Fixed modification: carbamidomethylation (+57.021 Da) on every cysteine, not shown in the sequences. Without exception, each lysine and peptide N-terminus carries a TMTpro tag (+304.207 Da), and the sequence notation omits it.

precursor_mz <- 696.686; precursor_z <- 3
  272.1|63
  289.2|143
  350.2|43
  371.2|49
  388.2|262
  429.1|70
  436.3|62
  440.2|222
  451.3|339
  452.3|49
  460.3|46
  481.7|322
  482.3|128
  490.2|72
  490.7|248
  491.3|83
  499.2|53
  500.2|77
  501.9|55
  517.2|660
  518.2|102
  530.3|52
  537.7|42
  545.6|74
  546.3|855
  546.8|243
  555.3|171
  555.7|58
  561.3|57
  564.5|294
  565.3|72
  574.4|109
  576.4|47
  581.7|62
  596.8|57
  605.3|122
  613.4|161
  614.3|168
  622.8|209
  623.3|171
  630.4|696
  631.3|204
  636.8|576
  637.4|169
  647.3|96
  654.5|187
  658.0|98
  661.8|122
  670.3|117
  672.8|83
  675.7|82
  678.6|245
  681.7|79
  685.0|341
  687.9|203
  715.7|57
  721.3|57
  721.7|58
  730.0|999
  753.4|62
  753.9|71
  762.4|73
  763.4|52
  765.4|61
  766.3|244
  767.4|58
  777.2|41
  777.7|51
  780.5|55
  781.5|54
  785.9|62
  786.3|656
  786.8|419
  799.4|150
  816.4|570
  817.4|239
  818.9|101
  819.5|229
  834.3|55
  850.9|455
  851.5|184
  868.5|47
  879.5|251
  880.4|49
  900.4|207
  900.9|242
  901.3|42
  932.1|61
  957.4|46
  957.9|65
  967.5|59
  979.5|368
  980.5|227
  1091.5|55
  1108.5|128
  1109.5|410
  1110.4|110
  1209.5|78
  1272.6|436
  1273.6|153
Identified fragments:
mz,ion
730.0,b9++
630.4,y5
517.2,y4
786.3,b10++
636.8,b8++
816.4,y6
850.9,b11++
1272.6,b8
1109.5,b7
979.5,y7
388.2,y3
879.5,b5
766.3,b4
817.4,y6 M+1
900.4,b12++
631.3,y5 M+1
555.3,b7++ or y8++
1273.6,b8 M+1
799.4,y6-NH3
289.2,y2
1108.5,y8
661.8,y10++
605.3,y9++
1110.4,b7 M+1
518.2,y4 M+1
1209.5,y9
500.2,y4-NH3
490.2,y7++
272.1,y2-NH3
499.2,y4-H2O
371.2,y3-NH3
880.4,b5 M+1
957.4,b13++
Interpretation: TMDNLTEYWIEVNR [high]
Modified residues: only the fixed ones | Intensity explained: 51% | Backbone bonds with an ion: 10 of 13

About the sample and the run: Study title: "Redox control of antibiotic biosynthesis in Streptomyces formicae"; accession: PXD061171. Taxonomy: Streptomyces formicae. Recorded for this sample: material: whole-cell biomass; medium: SFM agar; time: 5 days growth. Digestion protease: trypsin. Note that the data were acquired on Orbitrap Eclipse with CID fragmentation. MS2 resolution: low (0.5 m/z tolerance).